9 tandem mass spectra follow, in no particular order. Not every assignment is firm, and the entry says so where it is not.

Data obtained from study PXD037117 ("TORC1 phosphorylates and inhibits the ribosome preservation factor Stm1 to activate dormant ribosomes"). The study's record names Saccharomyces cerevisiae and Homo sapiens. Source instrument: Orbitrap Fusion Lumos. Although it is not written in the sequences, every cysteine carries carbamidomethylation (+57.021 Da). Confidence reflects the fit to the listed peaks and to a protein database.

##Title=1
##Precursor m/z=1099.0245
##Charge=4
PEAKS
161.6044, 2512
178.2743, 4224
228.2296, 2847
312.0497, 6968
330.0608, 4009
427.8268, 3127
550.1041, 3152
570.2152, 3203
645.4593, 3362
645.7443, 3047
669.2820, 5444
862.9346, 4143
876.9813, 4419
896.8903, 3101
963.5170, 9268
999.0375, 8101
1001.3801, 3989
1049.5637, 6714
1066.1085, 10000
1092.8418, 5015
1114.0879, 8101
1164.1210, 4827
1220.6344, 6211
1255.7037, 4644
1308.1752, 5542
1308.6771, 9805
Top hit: no peptide assigned
Precursor neutral mass: 4392.069 Da

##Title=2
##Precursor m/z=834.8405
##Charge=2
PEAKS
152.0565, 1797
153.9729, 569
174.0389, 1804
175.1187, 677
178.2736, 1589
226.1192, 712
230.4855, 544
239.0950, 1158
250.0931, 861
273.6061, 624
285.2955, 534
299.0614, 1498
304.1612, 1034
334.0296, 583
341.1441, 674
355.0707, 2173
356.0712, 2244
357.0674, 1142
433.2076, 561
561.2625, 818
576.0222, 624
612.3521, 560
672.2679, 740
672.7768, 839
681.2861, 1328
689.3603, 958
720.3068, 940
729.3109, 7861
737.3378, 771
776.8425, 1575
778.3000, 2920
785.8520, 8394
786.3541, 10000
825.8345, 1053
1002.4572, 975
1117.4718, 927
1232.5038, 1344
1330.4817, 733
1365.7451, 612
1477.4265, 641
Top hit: IPQDDDS(+79.97)EKQEER
Chance of being right: 0.99
Elemental formula: C63H102N19O32P
Monoisotopic mass: 1667.6676 Da
Explained intensity: 61%
Precursor neutral mass: 1667.666 Da
Annotated peaks: [(175.1187, "y1"), (226.1192, "PQ internal"), (304.1612, "y2"), (341.1441, "PQD internal"), (433.2076, "y3"), (561.2625, "y4"), (689.3603, "y5"), (729.3109, "y12-H3PO4++"), (778.3000, "y12++"), (785.8520, "p-H3PO4++"), (786.3541, "p-H3PO4++ iso1"), (825.8345, "p-H2O++"), (1002.4572, "y8-H3PO4"), (1117.4718, "y9-H3PO4"), (1232.5038, "y10-H3PO4"), (1330.4817, "y10")]

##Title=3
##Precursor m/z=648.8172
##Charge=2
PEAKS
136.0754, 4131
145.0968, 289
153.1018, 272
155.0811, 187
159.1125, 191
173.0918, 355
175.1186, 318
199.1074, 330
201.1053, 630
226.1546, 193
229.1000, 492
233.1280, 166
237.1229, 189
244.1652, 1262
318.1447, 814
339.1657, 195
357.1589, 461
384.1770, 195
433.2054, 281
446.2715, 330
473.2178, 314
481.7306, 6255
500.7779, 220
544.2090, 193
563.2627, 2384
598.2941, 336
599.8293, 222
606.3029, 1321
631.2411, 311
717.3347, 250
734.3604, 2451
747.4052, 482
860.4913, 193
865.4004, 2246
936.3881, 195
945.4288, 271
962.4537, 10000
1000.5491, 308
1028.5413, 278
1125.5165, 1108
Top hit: no confident match
Precursor neutral mass: 1295.620 Da

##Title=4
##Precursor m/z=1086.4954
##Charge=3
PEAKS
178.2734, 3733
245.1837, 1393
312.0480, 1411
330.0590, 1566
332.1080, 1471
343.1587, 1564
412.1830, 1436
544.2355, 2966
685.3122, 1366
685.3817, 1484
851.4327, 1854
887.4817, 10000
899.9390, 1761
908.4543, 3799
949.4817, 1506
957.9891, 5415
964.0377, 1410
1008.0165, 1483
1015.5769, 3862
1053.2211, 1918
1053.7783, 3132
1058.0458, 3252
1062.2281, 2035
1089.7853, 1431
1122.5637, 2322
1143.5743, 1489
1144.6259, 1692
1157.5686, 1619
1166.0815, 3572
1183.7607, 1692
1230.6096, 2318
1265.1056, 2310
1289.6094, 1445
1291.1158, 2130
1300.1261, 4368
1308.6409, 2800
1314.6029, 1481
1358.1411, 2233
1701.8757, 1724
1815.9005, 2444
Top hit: not identified
Precursor neutral mass: 3256.464 Da

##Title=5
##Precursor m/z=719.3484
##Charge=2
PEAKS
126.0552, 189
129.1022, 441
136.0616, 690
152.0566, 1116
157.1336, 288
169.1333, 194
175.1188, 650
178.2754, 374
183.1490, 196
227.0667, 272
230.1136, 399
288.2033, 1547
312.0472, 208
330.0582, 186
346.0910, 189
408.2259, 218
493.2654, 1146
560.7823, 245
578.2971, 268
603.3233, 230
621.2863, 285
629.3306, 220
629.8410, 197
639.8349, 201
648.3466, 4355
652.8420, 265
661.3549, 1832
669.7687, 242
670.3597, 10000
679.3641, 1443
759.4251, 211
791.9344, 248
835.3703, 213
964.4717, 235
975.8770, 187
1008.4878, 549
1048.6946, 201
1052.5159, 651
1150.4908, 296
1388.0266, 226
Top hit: ALTS(+79.97)PERWEIR
Chance of being right: 0.90
Competing matches: ALT(+79.97)SPERWEIR (confidence 0.10)
Elemental formula: C60H97N18O21P
Monoisotopic mass: 1436.6813 Da
Explained intensity: 50%
Precursor neutral mass: 1436.682 Da
Annotated peaks for the leading candidate: [(157.1336, "a2"), (175.1188, "y1"), (288.2033, "y2"), (493.2654, "y7++"), (578.2971, "y9-H3PO4++"), (603.3233, "y4"), (670.3597, "p-H3PO4++"), (759.4251, "y5"), (835.3703, "b7"), (1052.5159, "b9-H3PO4"), (1150.4908, "b9")]

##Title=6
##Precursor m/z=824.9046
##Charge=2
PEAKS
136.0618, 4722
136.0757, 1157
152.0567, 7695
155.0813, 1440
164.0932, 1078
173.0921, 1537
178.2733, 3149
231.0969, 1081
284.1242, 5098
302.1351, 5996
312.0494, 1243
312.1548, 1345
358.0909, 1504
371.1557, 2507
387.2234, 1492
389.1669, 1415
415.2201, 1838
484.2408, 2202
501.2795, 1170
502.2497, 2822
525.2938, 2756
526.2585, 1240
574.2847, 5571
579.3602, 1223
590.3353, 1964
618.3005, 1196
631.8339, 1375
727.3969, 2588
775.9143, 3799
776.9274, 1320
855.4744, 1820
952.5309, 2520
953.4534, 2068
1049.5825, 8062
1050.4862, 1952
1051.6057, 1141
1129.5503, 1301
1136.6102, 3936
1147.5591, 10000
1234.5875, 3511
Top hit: ATEISPPPVS(+79.97)PSKMK
Chance of being right: 0.95
Elemental formula: C69H118N17O25PS
Monoisotopic mass: 1647.7943 Da
Explained intensity: 64%
Precursor neutral mass: 1647.795 Da
Annotated peaks: [(155.0813, "b2-H2O"), (173.0921, "b2"), (231.0969, "TE internal"), (284.1242, "b3-H2O"), (302.1351, "b3"), (387.2234, "a4"), (415.2201, "b4"), (484.2408, "b5-H2O"), (502.2497, "b5"), (525.2938, "y10-H3PO4++"), (574.2847, "y10++"), (590.3353, "y5"), (775.9143, "p-H3PO4++"), (855.4744, "y8-H3PO4"), (952.5309, "y9-H3PO4"), (953.4534, "y8"), (1049.5825, "y10-H3PO4"), (1129.5503, "y10-H2O"), (1136.6102, "y11-H3PO4"), (1147.5591, "y10"), (1234.5875, "y11")]

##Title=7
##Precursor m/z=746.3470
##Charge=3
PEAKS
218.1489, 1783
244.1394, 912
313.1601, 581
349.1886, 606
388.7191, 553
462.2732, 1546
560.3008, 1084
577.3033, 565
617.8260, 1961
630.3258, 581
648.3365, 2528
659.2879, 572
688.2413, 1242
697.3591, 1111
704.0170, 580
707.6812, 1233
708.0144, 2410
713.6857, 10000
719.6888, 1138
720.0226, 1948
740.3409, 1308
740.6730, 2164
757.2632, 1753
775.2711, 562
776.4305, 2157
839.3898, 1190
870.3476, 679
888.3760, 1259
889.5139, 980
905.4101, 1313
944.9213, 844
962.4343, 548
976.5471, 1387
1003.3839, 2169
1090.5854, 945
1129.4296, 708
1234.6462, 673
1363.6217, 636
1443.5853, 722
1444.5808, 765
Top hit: RSS(+79.97)NYSLDGSNSLKADLMAK
Chance of being right: 0.75
Competing matches: RS(+79.97)SNYSLDGSNSLKADLMAK (confidence 0.20)
Precursor neutral mass: 2236.019 Da
Annotated peaks for the leading candidate: [(218.1489, "y2"), (244.1394, "b2"), (313.1601, "b3-H3PO4"), (349.1886, "y3"), (388.7191, "y7++"), (462.2732, "y4"), (577.3033, "y5"), (617.8260, "y12++"), (630.3258, "y6-H2O"), (648.3365, "y6"), (688.2413, "b5"), (713.6857, "p-H3PO4+++"), (740.3409, "p-H2O+++"), (740.6730, "p-NH3+++"), (757.2632, "b6-H2O"), (775.2711, "b6"), (776.4305, "y7"), (839.3898, "b16-H3PO4++"), (870.3476, "b7-H2O"), (889.5139, "y8"), (905.4101, "b8-H3PO4"), (944.9213, "b17++"), (962.4343, "b9-H3PO4"), (976.5471, "y9"), (1003.3839, "b8"), (1090.5854, "y10"), (1129.4296, "b10-H2O"), (1234.6462, "y12"), (1363.6217, "b13-H3PO4"), (1443.5853, "b13-H2O"), (1444.5808, "b13-NH3")]

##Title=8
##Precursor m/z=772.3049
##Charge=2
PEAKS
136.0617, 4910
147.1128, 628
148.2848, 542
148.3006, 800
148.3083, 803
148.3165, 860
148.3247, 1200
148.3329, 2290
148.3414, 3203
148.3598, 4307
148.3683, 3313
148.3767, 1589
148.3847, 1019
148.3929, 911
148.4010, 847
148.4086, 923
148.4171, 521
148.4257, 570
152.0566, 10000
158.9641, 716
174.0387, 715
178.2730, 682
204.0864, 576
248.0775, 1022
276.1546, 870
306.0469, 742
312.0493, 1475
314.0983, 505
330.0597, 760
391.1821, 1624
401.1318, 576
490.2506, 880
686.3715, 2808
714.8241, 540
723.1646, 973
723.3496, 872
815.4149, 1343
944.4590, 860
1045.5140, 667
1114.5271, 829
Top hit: DSES(+79.97)TEEPVVDEK
Chance of being right: 0.65
Competing matches: DS(+79.97)ESTEEPVVDEK (confidence 0.30)
Precursor neutral mass: 1542.595 Da
Annotated peaks for the leading candidate: [(147.1128, "y1"), (276.1546, "y2"), (314.0983, "b3-H2O"), (391.1821, "y3"), (401.1318, "b4-H3PO4"), (490.2506, "y4"), (686.3715, "y6"), (815.4149, "y7"), (944.4590, "y8"), (1045.5140, "y9"), (1114.5271, "y10-H3PO4")]

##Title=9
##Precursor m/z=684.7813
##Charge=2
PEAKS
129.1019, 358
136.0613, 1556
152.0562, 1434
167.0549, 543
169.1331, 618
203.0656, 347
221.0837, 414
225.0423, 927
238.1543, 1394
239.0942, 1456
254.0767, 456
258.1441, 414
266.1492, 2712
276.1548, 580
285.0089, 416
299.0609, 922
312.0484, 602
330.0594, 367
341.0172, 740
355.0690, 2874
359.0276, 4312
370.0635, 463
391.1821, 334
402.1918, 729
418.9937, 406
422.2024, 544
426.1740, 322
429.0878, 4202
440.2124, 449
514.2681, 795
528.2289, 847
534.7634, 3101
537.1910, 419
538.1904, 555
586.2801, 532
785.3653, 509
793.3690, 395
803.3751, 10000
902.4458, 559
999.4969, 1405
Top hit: DSS(+79.97)PVPSDLDEK
Chance of being right: 0.98
Elemental formula: C53H86N13O27P
Monoisotopic mass: 1367.5494 Da
Explained intensity: 39%
Precursor neutral mass: 1367.548 Da
Annotated peaks: [(129.1019, "y1-H2O"), (203.0656, "b2"), (258.1441, "y2-H2O"), (276.1548, "y2"), (370.0635, "b3"), (391.1821, "y3"), (402.1918, "y7++"), (528.2289, "PSDLD internal"), (534.7634, "y10-H3PO4++"), (785.3653, "y7-H2O"), (803.3751, "y7"), (902.4458, "y8"), (999.4969, "y9")]